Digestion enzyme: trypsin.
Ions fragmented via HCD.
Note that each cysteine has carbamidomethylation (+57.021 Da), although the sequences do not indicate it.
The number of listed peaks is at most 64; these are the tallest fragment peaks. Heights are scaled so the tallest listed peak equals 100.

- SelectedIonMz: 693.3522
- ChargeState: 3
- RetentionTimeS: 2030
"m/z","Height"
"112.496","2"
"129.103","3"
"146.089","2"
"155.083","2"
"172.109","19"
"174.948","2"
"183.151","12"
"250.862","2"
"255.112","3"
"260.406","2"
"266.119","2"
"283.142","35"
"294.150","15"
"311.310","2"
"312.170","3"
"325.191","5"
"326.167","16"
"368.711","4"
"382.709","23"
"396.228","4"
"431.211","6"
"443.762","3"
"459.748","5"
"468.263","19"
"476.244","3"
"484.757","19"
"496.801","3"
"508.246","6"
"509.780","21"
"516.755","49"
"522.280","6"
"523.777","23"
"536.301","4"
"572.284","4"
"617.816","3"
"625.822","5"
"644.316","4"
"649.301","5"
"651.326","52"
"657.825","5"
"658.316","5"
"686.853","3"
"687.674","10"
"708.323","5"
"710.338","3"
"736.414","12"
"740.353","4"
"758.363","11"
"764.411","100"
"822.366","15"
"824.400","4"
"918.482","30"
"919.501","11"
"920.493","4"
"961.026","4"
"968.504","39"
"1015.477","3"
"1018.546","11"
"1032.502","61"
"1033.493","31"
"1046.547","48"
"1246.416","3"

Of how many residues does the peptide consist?
17 residues.

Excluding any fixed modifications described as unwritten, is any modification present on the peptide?
Yes, the following: oxidation on M16.

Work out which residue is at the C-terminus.
Lysine [K].

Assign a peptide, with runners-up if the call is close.
DRHLELPGQPLNNYHM(+15.99)K
Posterior probability: 0.99

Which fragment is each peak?
129.103	y1-H2O
155.083	int PG
255.112	b2-NH3
283.142	int PGQ
294.150	y2
325.191	int PLN
326.167	b5++
382.709	b6++
396.228	int LPGQ
431.211	y3
459.748	b8++
484.757	y8-CH4SO++
508.246	y8-NH3++
516.755	y8++
522.280	b4
523.777	b9++
536.301	int RHLE
625.822	y11-CH4SO++
644.316	y5-CH4SO
651.326	b5
657.825	y11++
687.674	precursor-NH3+++
708.323	y5
736.414	a6
758.363	y6-CH4SO
764.411	b6
822.366	y6
918.482	b8
968.504	y8-CH4SO
1015.477	y8-NH3
1018.546	a9
1032.502	y8
1046.547	b9

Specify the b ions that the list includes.
b4, b5, b6, b8 and b9.

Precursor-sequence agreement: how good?
Calculation gives m/z 693.3461, hence an error of +8.9 ppm.

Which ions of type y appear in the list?
y2, y3, y5, y6, y8 and y11.

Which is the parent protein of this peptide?
Putative nucleotidyltransferase MAB21L1 (MAB21L1, Q13394), residues 259 to 275 (other genes whose proteins hold it: 1).